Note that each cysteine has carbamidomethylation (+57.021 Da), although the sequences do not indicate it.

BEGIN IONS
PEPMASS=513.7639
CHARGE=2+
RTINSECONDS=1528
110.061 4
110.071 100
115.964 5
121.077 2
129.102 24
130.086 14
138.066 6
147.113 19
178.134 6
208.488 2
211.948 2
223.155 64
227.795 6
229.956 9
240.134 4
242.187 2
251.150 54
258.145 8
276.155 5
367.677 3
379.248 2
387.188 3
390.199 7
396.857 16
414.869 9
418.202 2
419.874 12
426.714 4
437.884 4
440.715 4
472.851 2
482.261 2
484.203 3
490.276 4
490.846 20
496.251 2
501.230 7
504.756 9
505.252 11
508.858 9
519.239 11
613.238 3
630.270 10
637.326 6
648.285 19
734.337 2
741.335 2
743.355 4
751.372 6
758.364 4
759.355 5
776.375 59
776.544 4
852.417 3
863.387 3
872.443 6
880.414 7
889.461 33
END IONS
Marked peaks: immonium H = 110.071, y1-H2O = 129.102, y1-NH3 = 130.086, y1 = 147.113, a2 = 223.155, int(LK) = 242.187, b2 = 251.150, y2-H2O = 258.145, y2 = 276.155, b6-NH3++ = 367.677, b3 = 379.248, int(KEE) = 387.188, y3 = 390.199, b7++ = 440.715, b4-H2O = 490.276, y4-H2O = 501.230, prec-H2O++ = 504.756, prec-NH3++ = 505.252, y4 = 519.239, y5-H2O = 630.270, b5 = 637.326, y5 = 648.285, b6 = 751.372, y6-H2O = 758.364, y6-NH3 = 759.355, y6 = 776.375, a7 = 852.417, b7-NH3 = 863.387, y7-NH3 = 872.443, b7 = 880.414, y7 = 889.461
Top hit: HLKEENEK - high, 99%
PTMs: none; Chemical formula: C43H71N13O16; Monoisotopic mass: 1025.5142 Da; Precursor error: -0.9 ppm; Share of listed intensity explained: 78%; Protein: Cytospin-B (Specc1, Q5SXY1); Residues: 510-517; Taxon: Mus musculus; Neutral mass: 1025.513 Da

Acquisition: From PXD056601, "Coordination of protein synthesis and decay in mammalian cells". Material from Mus musculus was analysed. FASP digestion (TCEP reduction, iodoacetamide alkylation, trypsin/LysC), C18 StageTip desalting; nanoLC on 50 cm C18 column, 150 min gradient, Orbitrap Exploris 480, data-dependent HCD acquisition, label-free quantification. Proteolysis: trypsin. Data were collected with HCD fragmentation on Orbitrap Exploris 480.